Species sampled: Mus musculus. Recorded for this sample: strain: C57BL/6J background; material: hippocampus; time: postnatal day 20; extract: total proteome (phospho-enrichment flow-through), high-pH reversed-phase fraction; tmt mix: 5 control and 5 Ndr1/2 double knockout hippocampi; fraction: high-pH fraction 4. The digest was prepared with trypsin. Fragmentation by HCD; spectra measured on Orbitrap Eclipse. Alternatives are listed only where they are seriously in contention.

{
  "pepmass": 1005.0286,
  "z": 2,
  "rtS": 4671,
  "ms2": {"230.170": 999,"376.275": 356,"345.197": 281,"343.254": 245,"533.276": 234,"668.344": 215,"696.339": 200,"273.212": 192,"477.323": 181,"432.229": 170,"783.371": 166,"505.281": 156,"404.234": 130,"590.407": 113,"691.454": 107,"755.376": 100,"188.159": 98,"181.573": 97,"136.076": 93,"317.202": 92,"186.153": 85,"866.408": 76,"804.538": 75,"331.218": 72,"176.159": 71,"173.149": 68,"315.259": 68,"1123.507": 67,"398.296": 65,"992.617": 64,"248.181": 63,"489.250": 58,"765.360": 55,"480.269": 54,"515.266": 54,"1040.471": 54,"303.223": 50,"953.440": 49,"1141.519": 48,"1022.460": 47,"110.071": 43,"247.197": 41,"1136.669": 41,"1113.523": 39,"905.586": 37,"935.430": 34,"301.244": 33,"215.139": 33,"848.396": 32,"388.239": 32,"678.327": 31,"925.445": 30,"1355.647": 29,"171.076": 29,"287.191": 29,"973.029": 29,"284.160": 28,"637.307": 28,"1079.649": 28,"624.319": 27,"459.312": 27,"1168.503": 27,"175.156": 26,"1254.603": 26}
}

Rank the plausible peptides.
1. (+229.16)-DSTYSM(+15.99)SSTLTLTK(+229.16) | 0.99

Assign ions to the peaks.
136.076 is Imm-Y, 215.139 is internal-TL, 230.170 is tag ion, 317.202 is a1, 345.197 is b1, 376.275 is y1, 404.234 is a2, 432.229 is b2, 459.312 is y2-H2O, 477.323 is y2, 505.281 is a3, 515.266 is b3-H2O, 533.276 is b3, 590.407 is y3, 668.344 is a4, 678.327 is b4-H2O, 691.454 is y4, 696.339 is b4, 755.376 is a5, 765.360 is b5-H2O, 783.371 is b5, 804.538 is y5, 866.408 is b6-CH4SO, 905.586 is y6, 953.440 is b7-CH4SO, 973.029 is precursor-CH4SO²⁺, 992.617 is y7, 1040.471 is b8-CH4SO, 1079.649 is y8, 1141.519 is b9-CH4SO, 1254.603 is b10-CH4SO, 1355.647 is b11-CH4SO

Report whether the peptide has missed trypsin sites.
None.